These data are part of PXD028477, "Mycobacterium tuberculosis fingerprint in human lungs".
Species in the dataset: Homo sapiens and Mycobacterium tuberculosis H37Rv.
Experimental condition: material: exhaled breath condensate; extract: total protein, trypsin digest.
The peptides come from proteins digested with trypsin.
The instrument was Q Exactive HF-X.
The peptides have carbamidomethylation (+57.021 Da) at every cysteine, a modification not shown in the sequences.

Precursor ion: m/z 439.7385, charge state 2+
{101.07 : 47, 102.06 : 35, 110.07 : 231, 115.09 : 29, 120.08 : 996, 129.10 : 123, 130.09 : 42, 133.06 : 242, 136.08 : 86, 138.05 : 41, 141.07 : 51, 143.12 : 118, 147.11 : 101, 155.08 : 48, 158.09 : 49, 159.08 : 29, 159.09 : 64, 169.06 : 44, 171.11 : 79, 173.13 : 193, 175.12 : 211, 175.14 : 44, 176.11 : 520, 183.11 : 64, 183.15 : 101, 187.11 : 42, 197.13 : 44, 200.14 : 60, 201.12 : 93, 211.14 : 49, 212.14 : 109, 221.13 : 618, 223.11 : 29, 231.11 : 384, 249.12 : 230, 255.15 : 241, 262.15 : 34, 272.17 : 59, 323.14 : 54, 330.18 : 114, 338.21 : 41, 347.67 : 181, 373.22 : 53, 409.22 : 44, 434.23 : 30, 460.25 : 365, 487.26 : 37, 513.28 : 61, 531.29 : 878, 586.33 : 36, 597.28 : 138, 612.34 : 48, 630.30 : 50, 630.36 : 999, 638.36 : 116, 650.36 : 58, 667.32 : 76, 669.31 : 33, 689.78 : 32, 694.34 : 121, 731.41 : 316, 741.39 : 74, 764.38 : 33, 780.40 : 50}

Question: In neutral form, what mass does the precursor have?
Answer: 877.462 Da, obtained as 2 × (m/z − 1.00728).

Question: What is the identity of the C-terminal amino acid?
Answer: R = arginine.

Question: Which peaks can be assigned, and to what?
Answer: F immonium 120.08, internal AS-18 141.07, internal VA-28 143.12, y1-17 158.09, internal AS 159.08, internal VA 171.11, internal TV-28 173.13, y1 175.12, internal TV-18 183.11, internal TV 201.12, a2 221.13, b2-18 231.11, b2 249.12, y2-17 255.15, y2 272.17, b3-18 330.18, y3 373.22, y4 460.25, y5-18 513.28, y5 531.29, y6-18 612.34, y6 630.36, y7 731.41

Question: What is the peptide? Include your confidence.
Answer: FTVASTPR - 99%